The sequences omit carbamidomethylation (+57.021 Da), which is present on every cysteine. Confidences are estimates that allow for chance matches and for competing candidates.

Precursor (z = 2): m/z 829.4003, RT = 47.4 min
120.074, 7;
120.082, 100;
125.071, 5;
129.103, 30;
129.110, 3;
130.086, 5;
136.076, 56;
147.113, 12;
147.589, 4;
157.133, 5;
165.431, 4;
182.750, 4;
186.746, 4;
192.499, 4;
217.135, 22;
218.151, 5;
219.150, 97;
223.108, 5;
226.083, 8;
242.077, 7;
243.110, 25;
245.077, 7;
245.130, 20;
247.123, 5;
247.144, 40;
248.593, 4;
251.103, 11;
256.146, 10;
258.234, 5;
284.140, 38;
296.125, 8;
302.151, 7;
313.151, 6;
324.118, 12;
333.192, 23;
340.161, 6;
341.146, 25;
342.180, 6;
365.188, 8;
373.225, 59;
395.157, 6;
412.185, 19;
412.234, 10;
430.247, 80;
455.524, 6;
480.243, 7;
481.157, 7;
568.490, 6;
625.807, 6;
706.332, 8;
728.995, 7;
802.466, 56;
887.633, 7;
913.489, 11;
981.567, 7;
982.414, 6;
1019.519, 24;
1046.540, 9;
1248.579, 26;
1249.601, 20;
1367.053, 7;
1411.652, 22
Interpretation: FVYSDDEPFKPWK [confident]
Calculated monoisotopic mass: 1656.7824 Da
Bond coverage: 7 of 12
Protein: DNA dC->dU-editing enzyme APOBEC-3D (APOBEC3D, Q96AK3)
Species: Homo sapiens
Neutral mass: 1656.786 Da
Order taken from the database: F1-V2, S4-D5, D6-E7, P8-K10
Peak assignments: [(120.082, "immonium F"), (129.103, "y1-H2O"), (130.086, "y1-NH3"), (136.076, "immonium Y"), (147.113, "y1"), (217.135, "int(PF-CO)"), (219.150, "a2"), (223.108, "int(YS-CO)"), (245.077, "int(DE)"), (245.130, "int(PF)"), (247.144, "b2"), (251.103, "int(YS)"), (256.146, "int(PW-CO)"), (284.140, "int(PW)"), (333.192, "y2"), (373.225, "int(PFK)"), (412.234, "y3-H2O"), (430.247, "y3"), (481.157, "int(YSDD)"), (706.332, "y11++"), (802.466, "y6"), (913.489, "y7-H2O"), (1046.540, "y8"), (1248.579, "y10"), (1411.652, "y11")]

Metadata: The sample under study is from Homo sapiens. MS/MS fragmentation: HCD.